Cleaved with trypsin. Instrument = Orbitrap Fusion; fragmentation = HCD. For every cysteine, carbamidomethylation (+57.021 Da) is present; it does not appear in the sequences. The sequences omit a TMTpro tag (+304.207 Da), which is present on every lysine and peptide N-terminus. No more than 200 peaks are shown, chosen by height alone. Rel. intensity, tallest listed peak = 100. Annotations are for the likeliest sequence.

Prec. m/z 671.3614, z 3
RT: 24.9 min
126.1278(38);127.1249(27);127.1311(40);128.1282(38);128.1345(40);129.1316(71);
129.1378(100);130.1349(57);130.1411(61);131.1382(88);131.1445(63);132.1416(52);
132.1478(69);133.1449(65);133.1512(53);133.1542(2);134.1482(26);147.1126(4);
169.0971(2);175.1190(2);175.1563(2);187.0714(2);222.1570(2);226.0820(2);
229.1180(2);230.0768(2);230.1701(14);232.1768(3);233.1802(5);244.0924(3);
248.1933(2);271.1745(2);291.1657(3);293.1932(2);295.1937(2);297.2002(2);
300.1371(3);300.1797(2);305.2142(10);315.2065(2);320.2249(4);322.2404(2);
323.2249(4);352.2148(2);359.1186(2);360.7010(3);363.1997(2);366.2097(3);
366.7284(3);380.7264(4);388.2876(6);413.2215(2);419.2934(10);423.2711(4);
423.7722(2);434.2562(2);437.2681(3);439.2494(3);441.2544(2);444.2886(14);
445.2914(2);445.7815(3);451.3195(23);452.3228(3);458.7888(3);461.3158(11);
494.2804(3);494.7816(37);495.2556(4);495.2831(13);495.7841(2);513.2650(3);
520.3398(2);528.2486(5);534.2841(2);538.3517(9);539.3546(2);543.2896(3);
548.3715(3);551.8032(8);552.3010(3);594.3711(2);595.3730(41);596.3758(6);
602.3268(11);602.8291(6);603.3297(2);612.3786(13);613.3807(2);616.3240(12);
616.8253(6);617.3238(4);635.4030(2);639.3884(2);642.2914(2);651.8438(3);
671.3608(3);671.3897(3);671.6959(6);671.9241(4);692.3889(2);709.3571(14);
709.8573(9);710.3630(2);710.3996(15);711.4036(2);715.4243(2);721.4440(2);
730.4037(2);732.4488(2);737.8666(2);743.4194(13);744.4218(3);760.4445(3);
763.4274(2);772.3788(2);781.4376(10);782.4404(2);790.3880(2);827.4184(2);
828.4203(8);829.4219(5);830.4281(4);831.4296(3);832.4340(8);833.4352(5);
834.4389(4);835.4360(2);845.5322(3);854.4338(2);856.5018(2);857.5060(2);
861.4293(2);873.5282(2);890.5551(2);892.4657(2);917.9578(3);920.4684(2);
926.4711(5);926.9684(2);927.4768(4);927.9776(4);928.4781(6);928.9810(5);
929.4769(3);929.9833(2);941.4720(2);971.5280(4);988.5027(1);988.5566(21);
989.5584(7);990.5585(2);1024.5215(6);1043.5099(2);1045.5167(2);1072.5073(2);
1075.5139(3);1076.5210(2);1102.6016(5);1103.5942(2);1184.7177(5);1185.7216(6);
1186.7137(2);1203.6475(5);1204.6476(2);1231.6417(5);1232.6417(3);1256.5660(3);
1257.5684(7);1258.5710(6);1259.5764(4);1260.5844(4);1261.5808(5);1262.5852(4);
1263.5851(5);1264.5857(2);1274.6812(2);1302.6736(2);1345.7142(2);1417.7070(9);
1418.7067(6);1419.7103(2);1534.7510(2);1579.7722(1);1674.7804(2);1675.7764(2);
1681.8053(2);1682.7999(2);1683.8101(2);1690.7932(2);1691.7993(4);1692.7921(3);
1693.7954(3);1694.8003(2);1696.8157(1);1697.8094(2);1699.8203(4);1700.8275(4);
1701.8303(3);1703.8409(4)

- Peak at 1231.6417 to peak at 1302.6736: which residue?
  The peaks are 71.0319 apart, matching alanine (A) with residue mass 71.0371.

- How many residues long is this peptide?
  Residues: 13.

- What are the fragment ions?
  129.1378 tag reporter | 131.1382 tag reporter | 129.1316 tag reporter | 132.1478 tag reporter | 133.1449 tag reporter | 131.1445 tag reporter | 130.1411 tag reporter | 130.1349 tag reporter | 133.1512 tag reporter | 132.1416 tag reporter | 595.3730 y3 | 127.1311 tag reporter | 128.1345 tag reporter | 126.1278 tag reporter | 128.1282 tag reporter | 494.7816 b6^2 | 127.1249 tag reporter | 134.1482 tag reporter | 451.3195 y1 | 988.5566 b6 | 710.3996 y4 | 709.3571 b10^2 | 612.3786 b3-NH3 | 743.4194 b4-NH3 | 495.2831 b6^2 M+1 | 616.3240 b8^2 | 461.3158 b1 | 781.4376 y5 | 305.2142 intact tag | 1417.7070 b10 | 709.8573 b10^2 M+1 | 538.3517 y2 | 551.8032 b7^2 | 989.5584 b6 M+1 | 671.6959 prec^3 M+1 | 596.3758 y3 M+1 | 1418.7067 b10 M+1 | 616.8253 b8^2 M+1 | 1024.5215 y7 | 528.2486 internal-PAMLD | 1203.6475 a8 | 1231.6417 b8 | 1102.6016 b7 | 971.5280 b6-NH3 | 380.7264 b4^2 | 617.3238 b8^2 M+2 | 744.4218 b4-NH3 M+1 | 760.4445 b4 | 452.3228 y1 M+1 | 437.2681 b5^2 | 845.5322 a5 | 651.8438 b9^2 | 552.3010 b7^2 M+1 | 300.1371 internal-PAM | 1232.6417 b8 M+1 | 671.3608 prec^3 | 244.0924 internal-NE | 543.2896 b7-NH3^2 | 495.7841 b6^2 M+2 | 732.4488 a4 | 1204.6476 a8 M+1 | 613.3807 b3-NH3 M+1 | 692.3889 y4-H2O | 226.0820 internal-NE-H2O | 711.4036 y4 M+1 | 539.3546 y2 M+1 | 271.1745 b2-NH3^2 | 763.4274 y5-H2O | 520.3398 y2-H2O | 1302.6736 b9 | 229.1180 internal-LD | 1274.6812 a9 | 1419.7103 b10 M+2 | 642.2914 internal-PAMLDN | 315.2065 b3^2 | 169.0971 internal-PA | 856.5018 b5-NH3 | 710.3630 b10^2 M+2 | 772.3788 b12-H2O^2 | 413.2215 internal-PAML | 892.4657 y6-H2O | 230.0768 internal-DN | 782.4404 y5 M+1 | 359.1186 internal-DNE | 990.5585 b6 M+2 | 857.5060 b5-NH3 M+1 | 187.0714 internal-AD | 873.5282 b5 | 133.1542 tag reporter | 737.8666 b11^2

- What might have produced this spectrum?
  RPAMLDNEADGSK
ID confidence: high

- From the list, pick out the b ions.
  b1, b3, b4, b5, b6, b7, b8, b9, b10 and b11.

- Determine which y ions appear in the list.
  y1, y2, y3, y4, y5 and y7.

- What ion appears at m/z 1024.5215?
  At m/z 1024.5215 the ion is y7, which denotes the last 7 residues (NEADGSK), charge 1+.

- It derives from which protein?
  Ubiquitin carboxyl-terminal hydrolase 7 (Usp7, Q4VSI4), residues 635 to 647.